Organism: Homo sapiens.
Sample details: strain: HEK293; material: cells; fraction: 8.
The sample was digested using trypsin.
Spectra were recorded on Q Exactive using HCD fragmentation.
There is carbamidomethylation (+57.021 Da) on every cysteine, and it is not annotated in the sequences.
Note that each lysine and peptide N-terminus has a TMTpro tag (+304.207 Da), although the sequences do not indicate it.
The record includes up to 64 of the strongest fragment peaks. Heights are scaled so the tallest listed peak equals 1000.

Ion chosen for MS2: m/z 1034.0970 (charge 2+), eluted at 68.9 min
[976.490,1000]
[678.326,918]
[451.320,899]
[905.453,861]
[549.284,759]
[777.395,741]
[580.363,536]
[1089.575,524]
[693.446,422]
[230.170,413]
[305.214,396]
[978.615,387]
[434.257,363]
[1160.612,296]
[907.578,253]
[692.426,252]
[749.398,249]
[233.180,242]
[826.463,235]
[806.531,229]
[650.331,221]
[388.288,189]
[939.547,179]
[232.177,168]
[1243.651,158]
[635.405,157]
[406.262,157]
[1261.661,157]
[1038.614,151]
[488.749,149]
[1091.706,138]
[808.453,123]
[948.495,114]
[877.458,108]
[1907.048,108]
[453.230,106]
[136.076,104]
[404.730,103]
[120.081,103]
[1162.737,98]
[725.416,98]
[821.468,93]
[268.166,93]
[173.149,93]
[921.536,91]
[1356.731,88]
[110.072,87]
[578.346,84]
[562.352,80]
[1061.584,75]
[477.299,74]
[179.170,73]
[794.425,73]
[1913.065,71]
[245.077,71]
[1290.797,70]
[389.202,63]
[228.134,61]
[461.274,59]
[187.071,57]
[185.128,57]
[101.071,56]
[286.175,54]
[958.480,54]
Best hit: EDEVQAIATLIEK [very high, 99%]
Modified residues: only the fixed ones
Formula: C79[13C]14H157N17[15N]4O30
Theoretical neutral mass: 2066.1756 Da
Precursor mass error: +1.8 ppm
Matched intensity: 74%
Bonds covered: 12 of 12
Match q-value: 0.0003
From protein: Coiled-coil domain-containing protein 43 (CCDC43, Q96MW1)
Taxon: Homo sapiens
Measured neutral mass: 2066.179 Da
Residues the ladder does not order: none
Fragment annotation: Q immonium at 101.071 | int. AI at 185.128 | int. VQ at 228.134 | int. DE at 245.077 | int. IAT-H2O at 268.166 | int. IAT at 286.175 | tag ion at 305.214 | a1 at 406.262 | b1 at 434.257 | y1 at 451.320 | b2 at 549.284 | y2-H2O at 562.352 | y2 at 580.363 | a3 at 650.331 | b3 at 678.326 | y3 at 693.446 | a4 at 749.398 | b4 at 777.395 | y4 at 806.531 | a5 at 877.458 | b5 at 905.453 | y5 at 907.578 | a6 at 948.495 | b6-H2O at 958.480 | b6 at 976.490 | y6 at 978.615 | a7 at 1061.584 | b7 at 1089.575 | y7 at 1091.706 | b8 at 1160.612 | y8 at 1162.737 | b9-H2O at 1243.651 | b9 at 1261.661 | y9 at 1290.797 | b10-H2O at 1356.731